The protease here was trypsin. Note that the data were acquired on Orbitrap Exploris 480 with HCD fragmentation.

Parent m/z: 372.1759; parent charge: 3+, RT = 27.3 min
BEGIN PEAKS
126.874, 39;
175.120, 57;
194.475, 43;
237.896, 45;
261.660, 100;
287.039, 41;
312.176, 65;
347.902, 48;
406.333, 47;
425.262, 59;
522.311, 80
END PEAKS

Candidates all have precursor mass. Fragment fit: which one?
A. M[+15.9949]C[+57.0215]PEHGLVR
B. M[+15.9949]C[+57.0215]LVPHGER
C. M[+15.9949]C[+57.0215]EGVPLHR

Final answer: C, M[+15.9949]C[+57.0215]EGVPLHR. Count the b and y ions that match: 1 for A, 1 for B and 5 for C.

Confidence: 0.98
Peak identities: 175.12 y1, 261.66 y4 2+, 312.18 y2, 425.26 y3, 522.31 y4